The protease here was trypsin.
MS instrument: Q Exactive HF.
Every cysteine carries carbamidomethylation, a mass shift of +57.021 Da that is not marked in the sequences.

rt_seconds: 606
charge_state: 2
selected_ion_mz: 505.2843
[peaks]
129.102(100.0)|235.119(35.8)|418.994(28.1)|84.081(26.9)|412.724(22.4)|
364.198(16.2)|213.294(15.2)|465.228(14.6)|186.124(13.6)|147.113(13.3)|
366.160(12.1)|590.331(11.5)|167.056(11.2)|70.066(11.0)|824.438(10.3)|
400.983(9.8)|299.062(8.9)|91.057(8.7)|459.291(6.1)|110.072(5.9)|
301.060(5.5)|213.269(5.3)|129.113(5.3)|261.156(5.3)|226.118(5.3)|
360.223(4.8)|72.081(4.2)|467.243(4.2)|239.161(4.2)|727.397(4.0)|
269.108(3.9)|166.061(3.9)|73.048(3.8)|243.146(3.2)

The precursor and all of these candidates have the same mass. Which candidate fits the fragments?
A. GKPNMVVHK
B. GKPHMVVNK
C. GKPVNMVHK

The answer is B, GKPHMVVNK. Compare the matched b and y ions: 6 for A, 10 for B and 6 for C.

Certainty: confident
Peak assignments: 147.113 (y(1)); 261.156 (y(2)); 360.223 (y(3)); 459.291 (y(4)); 590.331 (y(5)); 727.397 (y(6)); 364.198 (y(6) 2+); 824.438 (y(7)); 412.724 (y(7) 2+); 186.124 (b(2)); 129.102 (y(1)-H2O); 243.146 (y(2)-H2O); 366.160 (int(PHM)); 465.228 (int(PHMV)); 467.243 (int(HMVV)); 70.066 (imm. P); 72.081 (imm. V); 84.081 (imm. K-NH3); 110.072 (imm. H)